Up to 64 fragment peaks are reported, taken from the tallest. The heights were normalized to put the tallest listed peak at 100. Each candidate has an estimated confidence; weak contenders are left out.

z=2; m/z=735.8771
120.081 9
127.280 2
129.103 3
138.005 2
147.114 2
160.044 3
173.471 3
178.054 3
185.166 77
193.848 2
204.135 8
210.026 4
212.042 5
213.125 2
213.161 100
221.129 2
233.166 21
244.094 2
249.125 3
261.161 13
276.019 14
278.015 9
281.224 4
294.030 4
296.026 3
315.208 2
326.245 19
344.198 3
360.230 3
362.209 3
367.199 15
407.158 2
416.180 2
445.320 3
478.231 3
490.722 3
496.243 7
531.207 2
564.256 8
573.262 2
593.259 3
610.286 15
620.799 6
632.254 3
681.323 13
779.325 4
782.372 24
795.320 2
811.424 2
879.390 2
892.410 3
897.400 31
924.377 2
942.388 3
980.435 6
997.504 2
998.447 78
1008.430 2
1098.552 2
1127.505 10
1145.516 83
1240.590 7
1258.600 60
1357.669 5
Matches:
  IVIFTDTANEYGK (firm, 99%)
Modified residues: none
Calculated monoisotopic mass: 1469.7402 Da
Error: -0.4 ppm
Backbone bonds with an ion: 12 of 12
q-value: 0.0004
Protein's organism: Kuenenia stuttgartiensis
What each peak is: imm F 120.081, y1-H2O 129.103, y1 147.114, a2 185.166, y2 204.135, b2 213.161, internal FT-CO 221.129, internal IF-CO 233.166, internal NE 244.094, internal FT 249.125, internal IF 261.161, b3 326.245, internal IFT-H2O 344.198, internal VIF 360.230, internal IFT 362.209, y3 367.199, internal NEY 407.158, internal TANE 416.180, y4-H2O 478.231, y9-H2O++ 490.722, y4 496.243, y10-H2O++ 564.256, y10++ 573.262, y5-NH3 593.259, y5 610.286, y11-H2O++ 620.799, y6 681.323, y7 782.372, y8-H2O 879.390, y8 897.400, y9-H2O 980.435, y9 998.447, y10-H2O 1127.505, y10 1145.516, y11-H2O 1240.590, y11 1258.600, y12 1357.669

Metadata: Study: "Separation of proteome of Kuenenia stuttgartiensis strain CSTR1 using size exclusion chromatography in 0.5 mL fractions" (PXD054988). Biological source: Candidatus Kuenenia stuttgartensis. Cell extract of the anammox bacterium Kuenenia stuttgartiensis strain CSTR1 was separated by size exclusion chromatography into 0.5 mL fractions. Each fraction and the crude extract were analysed by shotgun proteomics to map protein elution profiles. Sample conditions: run type: fraction series; strain: CSTR1; material: cell extract; extract: size exclusion fraction F4 (0.5 mL); fraction: F4. Digestion: trypsin. Instrument used: Orbitrap Fusion. Fragmentation used: HCD.